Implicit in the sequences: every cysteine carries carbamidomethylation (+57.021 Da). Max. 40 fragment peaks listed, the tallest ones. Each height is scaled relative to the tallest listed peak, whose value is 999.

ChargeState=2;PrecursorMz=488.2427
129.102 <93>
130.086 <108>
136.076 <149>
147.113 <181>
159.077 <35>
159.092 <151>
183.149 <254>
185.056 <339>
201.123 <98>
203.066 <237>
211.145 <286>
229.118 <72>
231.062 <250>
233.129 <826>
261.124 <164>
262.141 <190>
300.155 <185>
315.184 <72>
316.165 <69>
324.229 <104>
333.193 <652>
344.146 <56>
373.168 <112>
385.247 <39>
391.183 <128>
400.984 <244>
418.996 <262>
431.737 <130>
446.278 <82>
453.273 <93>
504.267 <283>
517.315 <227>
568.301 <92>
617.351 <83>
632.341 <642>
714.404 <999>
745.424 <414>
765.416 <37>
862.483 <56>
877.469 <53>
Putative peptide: DDLDAIWK
Estimated probability: 0.99
Mods: none; Formula: C44H66N10O15; Calculated mass: 974.4709 Da; Error: -0.1 ppm; Matched intensity: 40%; Measured neutral mass: 974.471 Da
Fragment assignments:
- y1, 147.11
- y2, 333.19
- y3, 446.28
- y4, 517.32
- y5, 632.34
- y6, 745.42
- b2, 231.06
- b3, 344.15
- y1-H2O, 129.10
- y1-NH3, 130.09
- y2-H2O, 315.18
- y2-NH3, 316.17
- a2, 203.07
- int LDA, 300.16
- imm(W), 159.09

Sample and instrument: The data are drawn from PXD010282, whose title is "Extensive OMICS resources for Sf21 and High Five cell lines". Species in the dataset: Spodoptera frugiperda and Trichoplusia ni. Recorded for this sample: strain: High Five; material: cells; extract: tryptic peptides, high pH reversed-phase prefractionated; method: MaxQuant Andromeda peak list, HCD FTMS. Proteins were cut into peptides with trypsin. Note that fragments of known charge are reported as if singly charged.